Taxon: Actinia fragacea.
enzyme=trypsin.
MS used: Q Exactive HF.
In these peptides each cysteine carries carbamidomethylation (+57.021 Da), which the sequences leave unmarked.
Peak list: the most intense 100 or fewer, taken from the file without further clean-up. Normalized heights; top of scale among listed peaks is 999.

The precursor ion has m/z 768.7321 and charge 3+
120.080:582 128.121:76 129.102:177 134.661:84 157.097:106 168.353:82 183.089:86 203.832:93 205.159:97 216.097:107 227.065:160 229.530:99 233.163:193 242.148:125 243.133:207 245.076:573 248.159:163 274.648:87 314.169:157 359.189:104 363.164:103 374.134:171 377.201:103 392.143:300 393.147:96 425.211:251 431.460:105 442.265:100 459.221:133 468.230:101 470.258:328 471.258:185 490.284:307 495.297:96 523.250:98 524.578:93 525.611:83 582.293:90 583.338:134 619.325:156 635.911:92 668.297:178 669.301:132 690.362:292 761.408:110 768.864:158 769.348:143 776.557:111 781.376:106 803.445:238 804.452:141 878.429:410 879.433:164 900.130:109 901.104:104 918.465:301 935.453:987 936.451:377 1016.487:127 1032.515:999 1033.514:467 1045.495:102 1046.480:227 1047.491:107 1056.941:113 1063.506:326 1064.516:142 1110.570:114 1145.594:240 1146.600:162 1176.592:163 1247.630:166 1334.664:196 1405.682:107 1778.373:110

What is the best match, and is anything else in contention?
GVIEAIGTSAASALQGPIQDSYR [99%]

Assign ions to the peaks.
- 935.453: y8
- 878.429: y7
- 936.451: y8 isotope
- 470.258: b5
- 1063.506: y9
- 425.211: y3
- 1046.480: y9-NH3
- 1334.664: y12
- 471.258: b5 isotope
- 668.297: y5
- 129.102: a2
- 1247.630: y11
- 879.433: y7 isotope
- 1176.592: y10
- 314.169: int IEA
- 1064.516: y9 isotope
- 583.338: b6
- 459.221: y8-H2O++
- 669.301: y5 isotope
- 242.148: int AIG
- 1110.570: b13-H2O
- 1405.682: y13
- 1047.491: y9-NH3 isotope
- 157.097: b2
- 781.376: y6
- 359.189: int IGTS
- 1045.495: y9-H2O
- 468.230: y8++
- 442.265: a5
- 523.250: y9-H2O++
Further peaks fit a co-eluting peptide: EDFINDLAELETK (2+), giving b2 245.076, y2 248.159, y3 377.201, b3 392.143, y4 490.284, y5 619.325, y6 690.362, y7 803.445, y8 918.465, y9 1032.515, y10 1145.594